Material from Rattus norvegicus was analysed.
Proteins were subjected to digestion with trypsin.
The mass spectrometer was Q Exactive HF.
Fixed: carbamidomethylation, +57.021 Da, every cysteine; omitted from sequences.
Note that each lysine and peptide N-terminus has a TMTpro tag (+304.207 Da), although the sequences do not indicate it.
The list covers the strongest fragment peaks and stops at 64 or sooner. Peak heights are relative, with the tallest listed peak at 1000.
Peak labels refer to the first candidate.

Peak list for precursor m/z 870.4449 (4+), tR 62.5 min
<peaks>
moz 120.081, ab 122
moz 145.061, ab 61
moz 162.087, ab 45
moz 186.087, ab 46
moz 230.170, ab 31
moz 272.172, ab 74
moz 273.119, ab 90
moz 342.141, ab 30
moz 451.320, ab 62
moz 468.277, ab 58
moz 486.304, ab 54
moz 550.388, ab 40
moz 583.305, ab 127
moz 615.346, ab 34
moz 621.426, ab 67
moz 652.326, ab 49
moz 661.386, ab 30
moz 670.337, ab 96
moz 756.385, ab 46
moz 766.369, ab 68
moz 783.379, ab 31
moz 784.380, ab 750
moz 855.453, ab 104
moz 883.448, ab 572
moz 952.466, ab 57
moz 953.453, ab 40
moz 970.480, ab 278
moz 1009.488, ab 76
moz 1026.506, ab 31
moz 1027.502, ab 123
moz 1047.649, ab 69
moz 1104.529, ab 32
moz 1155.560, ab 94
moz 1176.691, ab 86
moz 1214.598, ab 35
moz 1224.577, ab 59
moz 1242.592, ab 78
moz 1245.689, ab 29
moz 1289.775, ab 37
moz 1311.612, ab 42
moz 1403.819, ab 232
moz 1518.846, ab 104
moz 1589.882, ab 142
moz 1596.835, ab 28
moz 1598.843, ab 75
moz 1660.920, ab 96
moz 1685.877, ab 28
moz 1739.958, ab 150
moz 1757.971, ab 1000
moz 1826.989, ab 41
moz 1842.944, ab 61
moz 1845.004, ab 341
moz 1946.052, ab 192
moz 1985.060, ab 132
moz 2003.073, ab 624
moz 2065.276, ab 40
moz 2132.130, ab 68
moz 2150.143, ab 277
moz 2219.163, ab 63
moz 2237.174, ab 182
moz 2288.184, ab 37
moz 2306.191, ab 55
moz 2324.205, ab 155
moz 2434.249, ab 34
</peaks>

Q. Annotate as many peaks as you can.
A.
* 120.08 = imm F
* 145.06 = int(SG)
* 186.09 = int(GQ)
* 272.17 = y2
* 273.12 = int(SGQ)
* 468.28 = b1
* 486.30 = y4
* 583.31 = b2
* 615.35 = y5
* 652.33 = b3-H2O
* 670.34 = b3
* 756.39 = a4
* 766.37 = b4-H2O
* 784.38 = b4
* 855.45 = a5
* 883.45 = b5
* 952.47 = b6-H2O
* 953.45 = b6-NH3
* 970.48 = b6
* 1009.49 = b7-H2O
* 1027.50 = b7
* 1047.65 = y6
* 1155.56 = b8
* 1176.69 = y7
* 1214.60 = a9
* 1224.58 = b9-H2O
* 1242.59 = b9
* 1289.78 = y8
* 1311.61 = b10-H2O
* 1403.82 = y9
* 1518.85 = y10
* 1589.88 = y11
* 1660.92 = y12
* 1739.96 = y13-H2O
* 1757.97 = y13
* 1826.99 = y14-H2O
* 1845.00 = y14
* 1946.05 = y15
* 1985.06 = y16-H2O
* 2003.07 = y16
* 2132.13 = y17-H2O
* 2150.14 = y17
* 2219.16 = y18-H2O
* 2237.17 = y18
* 2306.19 = y19-H2O
* 2324.21 = y19
* 2434.25 = y20-H2O

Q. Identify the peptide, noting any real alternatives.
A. YDSNVSGQSSFGTSPAADNIEKETLPR
Assignment confidence: 99%

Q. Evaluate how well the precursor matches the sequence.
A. Error -0.1 ppm vs. calculated m/z 870.4450.

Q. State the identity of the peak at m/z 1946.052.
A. m/z 1946.052, ion y15, the last 15 residues (TSPAADNIEKETLPR), charge 1+.

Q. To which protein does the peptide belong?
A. OCIA domain-containing protein 1 (Ociad1, Q5XIG4), residues 134 to 160.

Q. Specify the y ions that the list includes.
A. y2, y4, y5, y6, y7, y8, y9, y10, y11, y12, y13, y14, y15, y16, y17, y18 and y19.